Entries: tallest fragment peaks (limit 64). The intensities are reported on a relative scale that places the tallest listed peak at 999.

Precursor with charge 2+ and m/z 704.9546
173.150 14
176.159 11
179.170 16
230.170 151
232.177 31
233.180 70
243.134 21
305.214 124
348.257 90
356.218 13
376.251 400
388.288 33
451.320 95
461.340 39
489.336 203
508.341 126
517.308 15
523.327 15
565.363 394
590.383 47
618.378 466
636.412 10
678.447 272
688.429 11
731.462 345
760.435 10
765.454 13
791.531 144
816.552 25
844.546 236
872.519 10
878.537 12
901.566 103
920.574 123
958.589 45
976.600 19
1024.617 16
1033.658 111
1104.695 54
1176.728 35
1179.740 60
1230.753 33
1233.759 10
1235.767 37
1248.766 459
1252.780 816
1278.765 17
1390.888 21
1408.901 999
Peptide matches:
- [+304.2071]-AIEILGGK[+304.2071]: secure, 99%
Mods: a TMTpro tag on the N-terminus and a TMTpro tag on K8 | Intensity explained: 69% | Bond coverage: 7 of 7 | From protein: Fumarate hydratase, mitochondrial (LOC103055568, A0A9F2RAL6) | Protein's organism: Python bivittatus | Precursor neutral mass: 1407.895 Da | Order taken from the database: none
Ion assignments: y1 at 451.32, y2 at 508.34, y3 at 565.36, y4 at 678.45, y5 at 791.53, y6 at 920.57, y7 at 1033.66, b1 at 376.25, b2 at 489.34, b3 at 618.38, b4 at 731.46, b5 at 844.55, b6 at 901.57, b7 at 958.59, a1 at 348.26, a2 at 461.34, a3 at 590.38, a5 at 816.55, parent at 1408.90, int. IE at 243.13, int. IEI at 356.22, tag ion at 305.21

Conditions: Organism: Python bivittatus. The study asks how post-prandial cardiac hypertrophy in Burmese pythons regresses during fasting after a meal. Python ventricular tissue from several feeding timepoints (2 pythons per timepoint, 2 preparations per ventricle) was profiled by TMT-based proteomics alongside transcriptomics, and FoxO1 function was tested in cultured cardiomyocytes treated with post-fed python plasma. Ventricle lysed in SDS buffer, reduced/alkylated, SP3 digestion with Lys-C/trypsin, TMTpro 16-plex labelling, high-pH reversed-phase fractionation into 12 fractions, nano C18 LC on Q Exactive HF-X, HCD MS2 data-dependent top-15. Sample details: material: heart ventricle tissue; mixed: pooled feeding timepoints (TMT multiplex). Digest: trypsin. Which instrument? Q Exactive HF-X. The software merged each recognised isotope cluster into one peak at charge 1.